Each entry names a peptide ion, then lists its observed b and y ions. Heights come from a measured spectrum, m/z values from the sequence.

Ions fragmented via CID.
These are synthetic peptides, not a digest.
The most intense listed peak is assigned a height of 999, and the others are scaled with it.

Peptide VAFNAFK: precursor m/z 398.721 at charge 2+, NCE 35
<pre>
<147.113, 20> y_1,
<171.113, 380> b_2,
<294.181, 40> y_2,
<313.668, 40> y_5 2+,
<318.181, 20> b_3,
<365.218, 20> y_3,
<479.261, 80> y_4,
<503.261, 20> b_5,
<626.330, 999> y_5,
<650.330, 20> b_6,
<697.367, 270> y_6
</pre>

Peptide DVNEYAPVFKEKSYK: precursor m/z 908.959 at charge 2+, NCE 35
<pre>
<310.176, 20> y_2,
<329.146, 30> b_3,
<397.208, 70> y_3,
<458.188, 100> b_4,
<525.303, 60> y_4,
<563.319, 50> y_9 2+,
<598.837, 20> y_10 2+,
<621.251, 60> b_5,
<646.812, 50> b_11 2+,
<654.346, 90> y_5,
<680.369, 100> y_11 2+,
<692.289, 110> b_6,
<744.890, 70> y_12 2+,
<754.375, 30> b_13 2+,
<782.441, 80> y_6,
<801.912, 360> y_13 2+,
<835.907, 40> b_14 2+,
<851.446, 350> y_14 2+,
<888.410, 20> b_8,
<929.509, 120> y_7,
<1028.578, 30> y_8,
<1035.478, 20> b_9,
<1125.630, 999> y_9,
<1196.667, 450> y_10,
<1292.616, 90> b_11,
<1359.731, 180> y_11,
<1420.711, 90> b_12,
<1488.773, 30> y_12,
<1507.743, 20> b_13
</pre>

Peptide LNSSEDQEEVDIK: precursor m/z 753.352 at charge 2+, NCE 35
<pre>
<228.134, 88> b_2,
<260.197, 279> y_2,
<315.166, 73> b_3,
<366.692, 29> y_6 2+,
<375.224, 500> y_3,
<402.198, 29> b_4,
<474.292, 279> y_4,
<531.241, 88> b_5,
<603.335, 250> y_5,
<639.788, 235> y_11 2+,
<646.268, 176> b_6,
<696.810, 235> y_12 2+,
<732.377, 338> y_6,
<774.326, 59> b_7,
<860.436, 338> y_7,
<903.369, 73> b_8,
<975.463, 779> y_8,
<1032.412, 103> b_9,
<1104.505, 397> y_9,
<1131.480, 338> b_10,
<1191.538, 411> y_10,
<1246.507, 543> b_11,
<1278.570, 999> y_11,
<1359.591, 279> b_12,
<1392.613, 29> y_12
</pre>

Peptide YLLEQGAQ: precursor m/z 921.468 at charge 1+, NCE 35
<pre>
<277.155, 20> b_2,
<390.239, 60> b_3,
<403.194, 330> y_4,
<519.281, 120> b_4,
<532.236, 140> y_5,
<645.320, 340> y_6,
<647.340, 639> b_5,
<704.361, 180> b_6,
<758.404, 190> y_7,
<775.398, 999> b_7
</pre>

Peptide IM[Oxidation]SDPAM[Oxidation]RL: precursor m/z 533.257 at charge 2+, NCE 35
<pre>
<261.127, 230> b_2,
<288.203, 40> y_2,
<302.168, 10> y_5 2+,
<348.159, 50> b_3,
<435.238, 50> y_3,
<463.186, 310> b_4,
<467.710, 250> b_8 2+,
<476.715, 220> y_8 2+,
<506.276, 20> y_4,
<603.328, 729> y_5,
<631.276, 20> b_6,
<718.355, 120> y_6,
<778.311, 30> b_7,
<805.387, 999> y_7,
<952.423, 40> y_8
</pre>

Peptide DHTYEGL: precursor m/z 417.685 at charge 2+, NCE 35
<pre>
<132.102, 150> y_1,
<189.123, 460> y_2,
<253.093, 30> b_2,
<318.166, 80> y_3,
<352.138, 80> b_6 2+,
<354.141, 20> b_3,
<360.172, 30> y_6 2+,
<481.229, 20> y_4,
<517.204, 190> b_4,
<582.277, 20> y_5,
<646.247, 999> b_5,
<703.268, 739> b_6
</pre>

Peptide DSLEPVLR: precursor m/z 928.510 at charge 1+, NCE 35
<pre>
<484.324, 360> y_4,
<641.314, 10> b_6,
<726.451, 20> y_6,
<754.398, 10> b_7,
<813.483, 999> y_7
</pre>

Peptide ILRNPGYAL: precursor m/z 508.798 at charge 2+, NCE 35
<pre>
<203.139, 150> y_2,
<227.175, 30> b_2,
<366.202, 20> y_3,
<383.277, 20> b_3,
<407.732, 130> b_7 2+,
<443.251, 999> b_8 2+,
<452.256, 20> y_8 2+,
<497.319, 110> b_4,
<520.277, 90> y_5,
<634.320, 20> y_6,
<651.394, 60> b_6,
<790.421, 150> y_7,
<814.457, 380> b_7,
<885.494, 90> b_8,
<903.505, 20> y_8
</pre>

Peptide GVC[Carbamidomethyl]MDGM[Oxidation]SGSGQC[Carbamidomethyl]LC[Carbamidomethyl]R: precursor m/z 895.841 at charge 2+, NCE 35
<pre>
<317.128, 60> b_3,
<335.150, 150> y_2,
<448.234, 110> y_3,
<563.195, 110> b_5,
<608.264, 380> y_4,
<614.747, 10> y_11 2+,
<620.217, 30> b_6,
<736.323, 90> y_5,
<737.781, 80> y_13 2+,
<767.252, 210> b_7,
<793.344, 370> y_6,
<817.796, 999> y_14 2+,
<854.284, 210> b_8,
<867.330, 60> y_15 2+,
<880.376, 210> y_7,
<911.306, 20> b_9,
<937.398, 420> y_8,
<998.338, 100> b_10,
<1024.430, 470> y_9,
<1055.359, 30> b_11,
<1171.465, 70> y_10,
<1183.418, 140> b_12,
<1228.487, 390> y_11,
<1343.514, 230> y_12,
<1456.532, 100> b_14,
<1474.554, 120> y_13,
<1616.563, 70> b_15,
<1634.585, 20> y_14
</pre>